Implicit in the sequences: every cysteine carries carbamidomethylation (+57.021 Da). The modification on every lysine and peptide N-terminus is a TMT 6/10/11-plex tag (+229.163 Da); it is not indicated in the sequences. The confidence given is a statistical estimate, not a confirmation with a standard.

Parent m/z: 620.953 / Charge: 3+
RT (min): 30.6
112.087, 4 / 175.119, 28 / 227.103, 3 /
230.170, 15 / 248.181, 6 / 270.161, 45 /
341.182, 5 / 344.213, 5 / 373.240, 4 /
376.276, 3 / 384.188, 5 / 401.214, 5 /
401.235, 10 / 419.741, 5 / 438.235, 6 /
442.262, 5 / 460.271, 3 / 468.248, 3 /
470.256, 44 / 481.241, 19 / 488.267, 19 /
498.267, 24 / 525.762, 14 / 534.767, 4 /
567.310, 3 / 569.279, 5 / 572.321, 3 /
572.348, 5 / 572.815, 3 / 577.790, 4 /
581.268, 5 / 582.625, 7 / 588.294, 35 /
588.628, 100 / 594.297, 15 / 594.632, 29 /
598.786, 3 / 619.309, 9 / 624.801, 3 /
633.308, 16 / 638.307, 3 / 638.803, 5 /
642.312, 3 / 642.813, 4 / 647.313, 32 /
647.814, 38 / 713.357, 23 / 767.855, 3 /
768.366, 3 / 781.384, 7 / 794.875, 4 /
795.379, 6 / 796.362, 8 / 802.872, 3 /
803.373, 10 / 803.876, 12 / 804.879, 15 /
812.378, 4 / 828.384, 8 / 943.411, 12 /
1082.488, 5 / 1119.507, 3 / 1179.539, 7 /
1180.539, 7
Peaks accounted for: imm R-NH3 112.09; y1+ 175.12; int. PE 227.10; whole tag 230.17; b2+ 344.21; a3+ 373.24; y3-NH3+ 384.19; y3+ 401.21; b3+ 401.24; b8-H3PO4++ 468.25; b4-H3PO4+ 470.26; y4-NH3+ 481.24; y4+ 498.27; b9-H3PO4++ 525.76; b5-H3PO4+ 567.31; b10-H3PO4++ 569.28; int. PPRDD 581.27; parent-H3PO4+++ 588.29; y10++ 598.79; b11-H3PO4++ 633.31; y11-H2O++ 638.31; y11-NH3++ 638.80; y11++ 647.31; y11++ isotope 647.81; y6+ 713.36; b14-H3PO4++ 794.88; b14-H3PO4++ isotope 795.38; y7+ 828.38; y8+ 943.41; y9-NH3+ 1082.49; y10-NH3+ 1179.54; y10-NH3+ isotope 1180.54
Best hit: GGGS(+79.97)PPRDDSQPPER, 99%
Modifications: phosphorylation on S4
Molecular formula: C70[13C]4H119N23[15N]O30P
Monoisotopic mass: 1859.8366 Da
Intensity explained: 53%
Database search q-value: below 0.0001
Source protein: Transcription factor IIIB 90 kDa subunit (Brf1, Q8CFK2)
Location: 549-563
Protein's organism: Mus musculus
Precursor neutral mass: 1859.837 Da
Order not fixed by the main ion series: G1-G2, P6-R7, S10-Q11, P13-E14

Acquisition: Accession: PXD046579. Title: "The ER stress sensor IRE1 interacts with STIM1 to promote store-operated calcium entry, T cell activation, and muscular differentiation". Species of origin: Mus musculus. Proteolytic enzyme: trypsin. MS/MS on Orbitrap Fusion Lumos, fragmentation by HCD.